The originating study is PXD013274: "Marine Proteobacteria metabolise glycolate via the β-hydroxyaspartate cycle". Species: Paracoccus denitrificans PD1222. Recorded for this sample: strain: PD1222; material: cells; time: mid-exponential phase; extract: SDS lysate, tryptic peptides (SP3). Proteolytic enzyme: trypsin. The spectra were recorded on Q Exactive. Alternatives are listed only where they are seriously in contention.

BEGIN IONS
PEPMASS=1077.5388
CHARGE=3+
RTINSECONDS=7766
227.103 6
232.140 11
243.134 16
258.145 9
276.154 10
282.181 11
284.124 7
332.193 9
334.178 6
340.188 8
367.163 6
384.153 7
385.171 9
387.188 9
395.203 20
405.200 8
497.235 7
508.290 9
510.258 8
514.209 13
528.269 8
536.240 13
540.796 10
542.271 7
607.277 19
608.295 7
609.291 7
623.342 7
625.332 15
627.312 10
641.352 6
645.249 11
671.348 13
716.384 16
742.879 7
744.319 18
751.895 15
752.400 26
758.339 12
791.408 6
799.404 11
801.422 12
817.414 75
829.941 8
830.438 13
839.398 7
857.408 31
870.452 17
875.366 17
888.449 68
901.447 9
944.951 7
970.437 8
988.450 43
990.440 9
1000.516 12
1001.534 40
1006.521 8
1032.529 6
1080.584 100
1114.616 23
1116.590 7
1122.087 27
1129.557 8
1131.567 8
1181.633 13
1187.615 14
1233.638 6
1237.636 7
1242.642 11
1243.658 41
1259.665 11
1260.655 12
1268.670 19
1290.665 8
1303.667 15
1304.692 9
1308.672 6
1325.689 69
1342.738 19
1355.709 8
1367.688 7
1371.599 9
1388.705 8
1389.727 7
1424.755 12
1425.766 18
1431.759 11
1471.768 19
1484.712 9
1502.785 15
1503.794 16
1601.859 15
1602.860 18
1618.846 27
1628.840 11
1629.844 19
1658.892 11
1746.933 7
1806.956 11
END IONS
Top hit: LPEGTEMVMPGDNLKFEVELIAPIAMEEK
Assignment confidence: confident, 99%
Modifications: none
Theoretical neutral mass: 3229.5961 Da
Mass error: -0.5 ppm
Share of listed intensity explained: 50%
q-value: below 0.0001
From protein: Elongation factor Tu (tuf1, A1B002)
Labelled peaks:
ion	m/z
y2+	276.154
y3+	405.200
y4+	536.240
y5+	607.277
y7+	817.414
y8+	888.449
y9+	1001.534
y10+	1114.616
y11+	1243.658
y12+	1342.738
y13+	1471.768
y14+	1618.846
y15+	1746.933
y20++	1122.087
y21++	1187.615
b3+	340.188
b7+	758.339
b8+	857.408
b9+	988.450
b13+	1371.599
b17++	944.951
y2-H2O+	258.145
y3-H2O+	387.188
y7-H2O+	799.404
y8-H2O+	870.452
y12-NH3+	1325.689
y14-NH3++	801.422
b6-H2O+	609.291
b8-H2O+	839.398
b9-H2O+	970.437
b24-H2O++	1303.667
int PE	227.103
int EL	243.134
int IAP	282.181
int PEG	284.124
int PGDN	384.153
int PEGT	385.171
int PGDNL	497.235
int PGDNLK	625.332